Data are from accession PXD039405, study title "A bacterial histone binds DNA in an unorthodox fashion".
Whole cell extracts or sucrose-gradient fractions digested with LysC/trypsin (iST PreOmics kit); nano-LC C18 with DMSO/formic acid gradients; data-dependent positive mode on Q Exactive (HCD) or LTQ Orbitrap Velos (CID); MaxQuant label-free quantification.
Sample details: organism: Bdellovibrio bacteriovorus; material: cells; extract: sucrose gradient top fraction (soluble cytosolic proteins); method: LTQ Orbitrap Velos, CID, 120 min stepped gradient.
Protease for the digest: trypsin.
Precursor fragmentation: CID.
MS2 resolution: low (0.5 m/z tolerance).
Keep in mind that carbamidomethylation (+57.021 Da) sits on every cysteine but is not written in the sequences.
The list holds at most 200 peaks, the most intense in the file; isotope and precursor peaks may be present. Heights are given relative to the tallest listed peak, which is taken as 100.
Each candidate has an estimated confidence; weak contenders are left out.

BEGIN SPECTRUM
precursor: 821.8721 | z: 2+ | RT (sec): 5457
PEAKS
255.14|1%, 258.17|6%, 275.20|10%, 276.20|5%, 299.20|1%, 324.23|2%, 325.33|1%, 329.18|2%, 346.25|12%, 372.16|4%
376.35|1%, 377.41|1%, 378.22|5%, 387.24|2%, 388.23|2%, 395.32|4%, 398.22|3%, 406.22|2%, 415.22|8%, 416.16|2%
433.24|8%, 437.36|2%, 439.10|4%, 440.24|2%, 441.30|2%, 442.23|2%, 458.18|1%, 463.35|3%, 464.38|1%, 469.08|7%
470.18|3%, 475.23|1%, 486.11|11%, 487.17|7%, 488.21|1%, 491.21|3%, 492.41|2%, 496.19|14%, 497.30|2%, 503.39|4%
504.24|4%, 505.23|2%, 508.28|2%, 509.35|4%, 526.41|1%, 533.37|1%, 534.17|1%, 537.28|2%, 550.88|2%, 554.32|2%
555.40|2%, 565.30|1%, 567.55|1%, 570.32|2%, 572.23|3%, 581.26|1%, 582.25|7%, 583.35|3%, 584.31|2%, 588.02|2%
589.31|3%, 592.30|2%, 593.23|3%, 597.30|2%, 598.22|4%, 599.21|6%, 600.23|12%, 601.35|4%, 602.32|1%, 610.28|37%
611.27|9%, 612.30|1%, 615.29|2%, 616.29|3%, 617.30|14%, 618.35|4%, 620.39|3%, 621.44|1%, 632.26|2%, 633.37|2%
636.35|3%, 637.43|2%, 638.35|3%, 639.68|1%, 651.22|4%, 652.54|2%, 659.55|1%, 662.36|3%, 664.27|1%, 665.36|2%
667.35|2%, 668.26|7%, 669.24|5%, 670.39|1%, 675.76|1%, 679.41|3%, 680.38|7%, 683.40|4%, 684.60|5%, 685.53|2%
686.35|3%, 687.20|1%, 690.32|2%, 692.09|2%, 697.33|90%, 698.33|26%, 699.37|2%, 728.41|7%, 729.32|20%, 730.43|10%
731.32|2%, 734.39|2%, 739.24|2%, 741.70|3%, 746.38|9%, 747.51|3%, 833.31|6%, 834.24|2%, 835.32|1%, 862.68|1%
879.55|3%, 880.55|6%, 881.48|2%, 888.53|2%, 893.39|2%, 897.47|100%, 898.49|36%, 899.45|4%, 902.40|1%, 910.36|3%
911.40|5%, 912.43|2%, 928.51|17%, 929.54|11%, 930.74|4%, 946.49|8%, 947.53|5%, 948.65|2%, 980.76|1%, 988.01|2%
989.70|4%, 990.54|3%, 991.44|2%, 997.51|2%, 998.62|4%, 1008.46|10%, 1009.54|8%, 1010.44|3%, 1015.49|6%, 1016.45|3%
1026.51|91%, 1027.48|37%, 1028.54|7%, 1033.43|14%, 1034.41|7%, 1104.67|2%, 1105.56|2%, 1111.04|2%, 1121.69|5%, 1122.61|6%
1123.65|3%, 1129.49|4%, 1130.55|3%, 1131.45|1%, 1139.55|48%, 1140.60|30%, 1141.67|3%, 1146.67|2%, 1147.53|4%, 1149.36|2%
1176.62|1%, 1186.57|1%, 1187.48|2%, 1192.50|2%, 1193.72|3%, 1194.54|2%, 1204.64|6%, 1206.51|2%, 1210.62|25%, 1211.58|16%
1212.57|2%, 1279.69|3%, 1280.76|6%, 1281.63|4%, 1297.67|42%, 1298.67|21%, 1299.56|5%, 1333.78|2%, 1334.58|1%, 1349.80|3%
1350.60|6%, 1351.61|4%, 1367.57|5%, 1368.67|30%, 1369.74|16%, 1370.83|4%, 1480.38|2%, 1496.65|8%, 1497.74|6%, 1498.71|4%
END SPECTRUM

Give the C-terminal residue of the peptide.
K (lysine).

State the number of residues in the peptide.
Number of residues: 15.

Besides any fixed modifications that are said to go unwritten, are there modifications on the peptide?
No.

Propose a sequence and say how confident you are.
NCASALESISNGYEK (very high, 99%)

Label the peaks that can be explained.
y8	897.47
y9	1026.51
y6	697.33
y10	1139.55
y12	1297.67
y9 M+1	1027.48
y5	610.28
y8 M+1	898.49
y10 M+1	1140.60
y13	1368.67
y6 M+1	698.33
y11	1210.62
y12 M+1	1298.67
b7-NH3	729.32
b9-H2O	928.51
y13 M+1	1369.74
y11 M+1	1211.58
y4	496.19
b6	617.30
b10	1033.43
b6-NH3	600.23
b3	346.25
b9-H2O M+1	929.54
b5-H2O	486.11
b7-NH3 M+1	730.43
y9-H2O	1008.46
b2	275.20
y5 M+1	611.27
b7	746.38
b4-H2O	415.22
b9	946.49
b14	1496.65
b4	433.24
b10 M+1	1034.41
b7-H2O	728.41
b6-H2O	599.21
b12	1204.64
b14 M+1	1497.74
b10-H2O	1015.49
b8	833.31
b9 M+1	947.53
b13	1367.57
y2	276.20
b5	504.24
b6 M+1	618.35
b11	1147.53
b6-NH3 M+1	601.35
b11-H2O	1129.49
y5-NH3	593.23
y12-H2O	1279.69
a6	589.31
b7 M+1	747.51
y5-H2O	592.30
y4 M+1	497.30
b5 M+1	505.23
b8 M+1	834.24

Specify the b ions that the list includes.
b2, b3, b4, b5, b6, b7, b8, b9, b10, b11, b12, b13 and b14.

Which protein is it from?
Acetyl-CoA acyltransferase (AZI85_16320, A0A150WTS9, Bdellovibrio bacteriovorus), residues 90 to 104 (not unique: other genes encoding it, 3).